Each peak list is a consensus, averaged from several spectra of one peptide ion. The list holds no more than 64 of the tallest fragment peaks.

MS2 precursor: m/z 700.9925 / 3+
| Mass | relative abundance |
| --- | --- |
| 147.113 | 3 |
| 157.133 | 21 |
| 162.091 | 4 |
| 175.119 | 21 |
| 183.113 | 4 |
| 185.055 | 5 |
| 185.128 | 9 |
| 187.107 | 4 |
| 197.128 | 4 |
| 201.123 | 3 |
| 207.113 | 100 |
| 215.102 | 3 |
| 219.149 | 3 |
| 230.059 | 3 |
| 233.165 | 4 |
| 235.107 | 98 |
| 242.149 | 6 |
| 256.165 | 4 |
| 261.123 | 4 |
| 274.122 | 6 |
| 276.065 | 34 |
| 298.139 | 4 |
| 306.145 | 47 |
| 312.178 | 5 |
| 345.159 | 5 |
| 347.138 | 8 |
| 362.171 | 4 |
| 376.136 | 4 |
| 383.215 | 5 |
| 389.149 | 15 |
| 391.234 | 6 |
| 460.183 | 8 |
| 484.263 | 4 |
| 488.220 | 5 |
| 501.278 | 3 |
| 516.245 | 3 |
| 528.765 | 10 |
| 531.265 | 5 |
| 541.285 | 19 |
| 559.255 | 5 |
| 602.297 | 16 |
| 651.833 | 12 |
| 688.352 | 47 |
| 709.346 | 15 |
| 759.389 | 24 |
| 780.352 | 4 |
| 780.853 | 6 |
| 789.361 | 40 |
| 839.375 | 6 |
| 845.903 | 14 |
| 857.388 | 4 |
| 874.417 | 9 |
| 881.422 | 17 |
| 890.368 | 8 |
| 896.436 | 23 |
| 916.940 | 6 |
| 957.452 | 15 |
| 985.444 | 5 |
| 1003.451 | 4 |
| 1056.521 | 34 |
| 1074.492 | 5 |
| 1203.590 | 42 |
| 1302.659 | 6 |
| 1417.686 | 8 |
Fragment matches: 207.113 (a2); 235.107 (b2); 306.145 (b3); 688.352 (y6); 276.065 (int. CD[Carbamidomethyl]); 759.389 (y7); 157.133 (int. AL-CO); 175.119 (y1); 541.285 (y5); 389.149 (int. LCD[Carbamidomethyl]); 185.128 (int. AL); 874.417 (y8); 460.183 (int. ALCD[Carbamidomethyl]); 383.215 (y3); 312.178 (y2); 488.220 (int. LCD[Carbamidomethyl]V); 484.263 (y4); 857.388 (y8-NH3); 256.165 (int. AAL)
Candidates:
1. YAALCD[Carbamidomethyl]VFVM[Carbamidomethyl]DAFGTAHR (prob. 0.98)
Elemental formula: C93H137N25O27S2 | Calculated monoisotopic mass: 2099.9557 Da | Bonds covered: 10 of 17 | From protein: Phosphoglycerate kinase (pgk, P0A799) | Protein positions: 129-146

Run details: The sample was obtained from Escherichia coli. Method used for fragmentation: HCD.